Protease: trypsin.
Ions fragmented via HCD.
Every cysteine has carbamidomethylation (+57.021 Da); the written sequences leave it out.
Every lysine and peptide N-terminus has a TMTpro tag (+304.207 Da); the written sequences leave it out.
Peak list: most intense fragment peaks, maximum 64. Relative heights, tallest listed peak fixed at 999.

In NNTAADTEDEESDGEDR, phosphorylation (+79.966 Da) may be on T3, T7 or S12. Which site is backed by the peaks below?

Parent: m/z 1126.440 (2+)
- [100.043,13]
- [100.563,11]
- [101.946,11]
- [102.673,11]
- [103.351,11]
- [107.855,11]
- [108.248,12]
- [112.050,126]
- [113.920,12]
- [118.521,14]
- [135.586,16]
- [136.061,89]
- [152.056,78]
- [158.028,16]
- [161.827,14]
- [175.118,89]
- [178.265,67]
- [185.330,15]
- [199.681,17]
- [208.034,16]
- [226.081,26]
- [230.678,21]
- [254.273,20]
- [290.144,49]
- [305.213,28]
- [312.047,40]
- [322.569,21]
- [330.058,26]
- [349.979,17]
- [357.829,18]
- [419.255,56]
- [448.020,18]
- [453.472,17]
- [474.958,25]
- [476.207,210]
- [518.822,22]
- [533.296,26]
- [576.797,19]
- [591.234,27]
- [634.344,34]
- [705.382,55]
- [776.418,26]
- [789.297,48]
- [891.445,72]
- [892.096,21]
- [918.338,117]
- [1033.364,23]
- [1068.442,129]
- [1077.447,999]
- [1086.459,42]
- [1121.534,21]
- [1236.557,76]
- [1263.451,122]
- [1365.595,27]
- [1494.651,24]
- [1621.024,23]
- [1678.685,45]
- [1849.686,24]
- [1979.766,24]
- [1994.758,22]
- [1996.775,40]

It is S12, and not T7, that fits b9 at 1236.557, b10 at 1365.595 and b11 at 1494.651. Take b4 at 705.382, b6 at 891.445 and b9 at 1236.557: this evidence fits S12 and not T3. The site is S12, that is, NNTAADTEDEES[+79.9663]DGEDR.

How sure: almost certain, 99%
Peak annotations:
1077.45	precursor-98^2
476.21	y4
1263.45	y11-98
918.34	y8-98
175.12	y1
1236.56	b9
891.45	b6
419.26	b1
705.38	b4
290.14	y2
789.30	y7-98
1678.69	b13-98
634.34	b3
305.21	cleaved tag
1365.60	b10
591.23	y5
776.42	b5
533.30	b2
1979.77	b16-98
1494.65	b11
1033.36	y9-98
1121.53	b8